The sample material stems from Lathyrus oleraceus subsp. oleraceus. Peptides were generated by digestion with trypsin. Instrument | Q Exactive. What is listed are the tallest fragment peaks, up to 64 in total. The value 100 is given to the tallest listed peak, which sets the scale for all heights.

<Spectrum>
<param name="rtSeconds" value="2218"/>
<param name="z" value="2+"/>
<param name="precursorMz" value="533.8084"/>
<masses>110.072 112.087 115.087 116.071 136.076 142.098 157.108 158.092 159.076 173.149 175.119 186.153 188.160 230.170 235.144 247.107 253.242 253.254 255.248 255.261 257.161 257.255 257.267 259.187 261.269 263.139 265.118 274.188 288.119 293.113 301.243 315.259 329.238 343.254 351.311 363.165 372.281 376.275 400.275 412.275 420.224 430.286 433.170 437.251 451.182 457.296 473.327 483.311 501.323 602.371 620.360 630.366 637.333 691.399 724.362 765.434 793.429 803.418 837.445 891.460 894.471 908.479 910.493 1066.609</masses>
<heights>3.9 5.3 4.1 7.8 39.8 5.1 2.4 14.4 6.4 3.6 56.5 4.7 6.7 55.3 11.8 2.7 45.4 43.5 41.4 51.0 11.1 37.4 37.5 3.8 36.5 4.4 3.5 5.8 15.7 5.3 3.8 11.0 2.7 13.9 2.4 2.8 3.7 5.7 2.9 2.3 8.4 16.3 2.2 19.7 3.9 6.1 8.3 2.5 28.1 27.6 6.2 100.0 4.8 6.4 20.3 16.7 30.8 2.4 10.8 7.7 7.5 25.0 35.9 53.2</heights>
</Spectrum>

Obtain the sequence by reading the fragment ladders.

The neutral mass calculated from the precursor m/z 533.8084 and charge 2+ is 1065.602 Da.

y-ion ladder, read starting at the C-terminus, from H2O plus a proton (19.018):
y1 175.119: +156.101 = R
y2 274.188: +99.069 = V
y3 437.251: +163.063 = Y
y5 637.333: +200.082 = tentatively A + E, order unknown
y6 724.362: +87.029 = S
Mass difference, last y ion to MH+: 342.25 = L/I with the terminal +229.16

b ladder (N-terminus first), start = proton (1.007):
b1 343.254: +342.247 = L/I with the terminal +229.16
b2 430.286: +87.032 = S
b3 501.323: +71.037 = A
b4 630.366: +129.043 = E
b5 793.429: +163.063 = Y
Last b ion to MH+ minus water: 255.17 = tentatively R + V, order unknown

The peptide that matches is (+229.16)-LSAEYVR, with a calculated mass of 1065.602 Da. Note that the steps do not separate L from I.

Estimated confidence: high
Matched peaks: R-NH3 immonium at 112.087, Y immonium at 136.076, y1-H2O at 157.108, y1-NH3 at 158.092, y1 at 175.119, intact tag at 230.170, y2-NH3 at 257.161, y2 at 274.188, int(SAE) at 288.119, a1 at 315.259, b1 at 343.254, b2-H2O at 412.275, y3-NH3 at 420.224, b2 at 430.286, y3 at 437.251, int(SAEY) at 451.182, a3 at 473.327, b3-H2O at 483.311, b3 at 501.323, a4 at 602.371, b4 at 630.366, y5 at 637.333, y6 at 724.362, a5 at 765.434, b5 at 793.429, precursor at 1066.609